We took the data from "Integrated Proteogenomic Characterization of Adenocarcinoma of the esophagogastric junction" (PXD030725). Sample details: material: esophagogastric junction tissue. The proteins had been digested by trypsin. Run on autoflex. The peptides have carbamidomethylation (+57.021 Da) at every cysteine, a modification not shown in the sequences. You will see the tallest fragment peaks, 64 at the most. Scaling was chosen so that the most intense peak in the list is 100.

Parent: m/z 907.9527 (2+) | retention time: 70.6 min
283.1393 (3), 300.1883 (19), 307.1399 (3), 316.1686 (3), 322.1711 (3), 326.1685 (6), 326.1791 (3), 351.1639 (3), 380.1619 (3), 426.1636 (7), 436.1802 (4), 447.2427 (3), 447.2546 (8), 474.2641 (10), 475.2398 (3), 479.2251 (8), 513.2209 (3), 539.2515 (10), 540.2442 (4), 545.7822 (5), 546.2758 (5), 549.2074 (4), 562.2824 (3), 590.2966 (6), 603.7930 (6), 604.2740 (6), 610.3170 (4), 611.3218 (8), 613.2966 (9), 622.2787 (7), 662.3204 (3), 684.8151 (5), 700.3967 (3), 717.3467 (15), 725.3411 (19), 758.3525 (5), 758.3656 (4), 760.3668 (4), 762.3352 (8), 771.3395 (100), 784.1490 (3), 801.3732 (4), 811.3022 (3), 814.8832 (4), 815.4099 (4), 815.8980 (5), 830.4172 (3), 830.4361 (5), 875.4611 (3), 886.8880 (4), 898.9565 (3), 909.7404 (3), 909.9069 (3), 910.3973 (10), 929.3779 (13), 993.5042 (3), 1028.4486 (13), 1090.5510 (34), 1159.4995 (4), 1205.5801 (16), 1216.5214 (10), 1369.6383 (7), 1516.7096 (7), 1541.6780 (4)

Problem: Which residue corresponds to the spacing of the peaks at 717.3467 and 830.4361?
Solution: Gap of 113.0894 observed, consistent with residue mass 113.0841 for leucine or isoleucine (L/I).

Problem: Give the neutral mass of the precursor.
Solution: Neutral mass: 1813.891 Da; formula: (m/z − 1.00728) × 2.

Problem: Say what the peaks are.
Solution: 474.2641 -> y4; 717.3467 -> y6; 830.4361 -> y7; 993.5042 -> y8; 1090.5510 -> y9; 545.7822 -> y9^2; 1205.5801 -> y10; 684.8151 -> y11^2; 758.3656 -> y12^2; 814.8832 -> y13^2; 300.1883 -> b3; 447.2546 -> b4; 610.3170 -> b5; 725.3411 -> b6; 898.9565 -> precursor-H2O^2; 426.1636 -> int. FYD

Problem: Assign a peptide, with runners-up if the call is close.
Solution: {"SVIFYDPYLQDGIER": "99%"}

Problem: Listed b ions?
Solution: b3, b4, b5 and b6.

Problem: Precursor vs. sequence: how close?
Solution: The theoretical value, m/z 907.9516, yields a relative error of +1.2 ppm.

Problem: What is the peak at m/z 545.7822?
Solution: You are looking at y9^2 at m/z 545.7822, which corresponds to the last 9 residues (PYLQDGIER), charge 2+.

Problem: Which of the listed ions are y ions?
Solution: y4, y6, y7, y8, y9, y10, y11, y12 and y13.